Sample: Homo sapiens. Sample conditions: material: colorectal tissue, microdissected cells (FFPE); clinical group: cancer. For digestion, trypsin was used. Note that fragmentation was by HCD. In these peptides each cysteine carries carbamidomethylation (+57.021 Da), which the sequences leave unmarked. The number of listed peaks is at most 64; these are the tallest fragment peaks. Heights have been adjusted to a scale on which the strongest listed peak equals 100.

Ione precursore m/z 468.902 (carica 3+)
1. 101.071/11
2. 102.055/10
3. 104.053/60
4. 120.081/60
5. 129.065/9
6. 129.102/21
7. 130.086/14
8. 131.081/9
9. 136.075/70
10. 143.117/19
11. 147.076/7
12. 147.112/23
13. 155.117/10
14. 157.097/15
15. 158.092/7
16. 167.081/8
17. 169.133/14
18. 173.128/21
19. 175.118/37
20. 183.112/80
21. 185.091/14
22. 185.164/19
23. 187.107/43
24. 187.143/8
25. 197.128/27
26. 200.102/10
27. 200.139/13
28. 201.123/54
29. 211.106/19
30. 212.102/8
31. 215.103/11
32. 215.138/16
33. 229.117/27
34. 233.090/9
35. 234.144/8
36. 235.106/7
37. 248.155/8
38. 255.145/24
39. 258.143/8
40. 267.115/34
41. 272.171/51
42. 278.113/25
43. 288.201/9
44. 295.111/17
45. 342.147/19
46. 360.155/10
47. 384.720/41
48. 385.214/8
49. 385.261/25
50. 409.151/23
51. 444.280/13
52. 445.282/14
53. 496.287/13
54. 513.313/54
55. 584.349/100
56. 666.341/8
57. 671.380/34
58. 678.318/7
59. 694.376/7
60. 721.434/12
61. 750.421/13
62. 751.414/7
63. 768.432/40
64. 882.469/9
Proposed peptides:
1. EVMYNPSAQLPR: 0.99
Modified residues: none
Matched intensity: 60%
Bond coverage: 9 of 11
Protein match: 4-galactosyl-N-acetylglucosaminide 3-alpha-L-fucosyltransferase FUT6 (FUT6, P51993)
Protein positions: 111-122
Annotation:
1. 101.071/11 = immonium Q
2. 102.055/10 = a1
3. 104.053/60 = immonium M
4. 120.081/60 = n/a
5. 129.065/9 = n/a
6. 129.102/21 = n/a
7. 130.086/14 = n/a
8. 131.081/9 = n/a
9. 136.075/70 = immonium Y
10. 143.117/19 = n/a
11. 147.076/7 = n/a
12. 147.112/23 = n/a
13. 155.117/10 = n/a
14. 157.097/15 = int. PS-CO
15. 158.092/7 = y1-NH3
16. 167.081/8 = int. PS-H2O
17. 169.133/14 = n/a
18. 173.128/21 = n/a
19. 175.118/37 = y1
20. 183.112/80 = n/a
21. 185.091/14 = int. PS
22. 185.164/19 = n/a
23. 187.107/43 = n/a
24. 187.143/8 = n/a
25. 197.128/27 = n/a
26. 200.102/10 = int. AQ
27. 200.139/13 = n/a
28. 201.123/54 = a2
29. 211.106/19 = b2-H2O
30. 212.102/8 = int. NP
31. 215.103/11 = n/a
32. 215.138/16 = n/a
33. 229.117/27 = b2
34. 233.090/9 = n/a
35. 234.144/8 = n/a
36. 235.106/7 = n/a
37. 248.155/8 = n/a
38. 255.145/24 = y2-NH3
39. 258.143/8 = n/a
40. 267.115/34 = int. MY-CO
41. 272.171/51 = y2
42. 278.113/25 = int. YN
43. 288.201/9 = n/a
44. 295.111/17 = int. MY
45. 342.147/19 = b3-H2O
46. 360.155/10 = b3
47. 384.720/41 = y7²⁺
48. 385.214/8 = n/a
49. 385.261/25 = n/a
50. 409.151/23 = int. MYN
51. 444.280/13 = n/a
52. 445.282/14 = n/a
53. 496.287/13 = y4-NH3
54. 513.313/54 = y4
55. 584.349/100 = y5
56. 666.341/8 = n/a
57. 671.380/34 = y6
58. 678.318/7 = n/a
59. 694.376/7 = n/a
60. 721.434/12 = n/a
61. 750.421/13 = y7-H2O
62. 751.414/7 = n/a
63. 768.432/40 = y7
64. 882.469/9 = y8